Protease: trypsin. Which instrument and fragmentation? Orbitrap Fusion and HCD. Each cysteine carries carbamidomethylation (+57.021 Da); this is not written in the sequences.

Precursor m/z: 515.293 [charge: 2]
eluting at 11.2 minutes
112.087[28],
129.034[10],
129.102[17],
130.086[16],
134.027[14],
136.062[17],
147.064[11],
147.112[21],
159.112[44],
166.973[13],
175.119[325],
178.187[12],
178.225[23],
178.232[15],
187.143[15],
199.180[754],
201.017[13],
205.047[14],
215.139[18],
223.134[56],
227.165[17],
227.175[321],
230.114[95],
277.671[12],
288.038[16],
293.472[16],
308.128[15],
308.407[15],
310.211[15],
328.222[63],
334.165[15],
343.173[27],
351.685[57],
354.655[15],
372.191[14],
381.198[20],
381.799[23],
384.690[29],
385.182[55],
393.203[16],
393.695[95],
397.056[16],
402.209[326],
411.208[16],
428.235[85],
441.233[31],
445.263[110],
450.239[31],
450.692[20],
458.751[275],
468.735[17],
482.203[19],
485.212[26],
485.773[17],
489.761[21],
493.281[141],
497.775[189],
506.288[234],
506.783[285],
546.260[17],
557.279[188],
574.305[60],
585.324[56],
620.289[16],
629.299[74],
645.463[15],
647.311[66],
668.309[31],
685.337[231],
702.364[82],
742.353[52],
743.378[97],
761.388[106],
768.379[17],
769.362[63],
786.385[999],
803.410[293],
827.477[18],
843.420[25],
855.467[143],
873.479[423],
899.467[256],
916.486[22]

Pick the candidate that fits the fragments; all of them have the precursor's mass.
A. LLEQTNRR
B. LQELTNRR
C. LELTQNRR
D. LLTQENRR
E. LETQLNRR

D, which is LLTQENRR. Looking at matched b and y ions, we get 10 for A, 7 for B, 7 for C, 14 for D and 7 for E.

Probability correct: 0.95
Identified fragments: 112.09 imm. R-NH3; 175.12 y1; 187.14 LT-CO internal; 199.18 a2; 215.14 LT internal; 227.18 b2; 230.11 TQ internal; 310.21 b3-H2O; 328.22 b3; 343.17 y5-NH3++; 351.69 y5++; 393.20 y6-H2O++; 393.70 y6-NH3++; 402.21 y6++; 428.24 b7++; 445.26 y3; 450.24 y7-NH3++; 458.75 y7++; 506.29 parent-H2O++; 506.78 parent-NH3++; 557.28 y4-NH3; 574.31 y4; 585.32 b5; 685.34 y5-NH3; 702.36 y5; 786.39 y6-NH3; 803.41 y6; 827.48 a7; 855.47 b7; 899.47 y7-NH3; 916.49 y7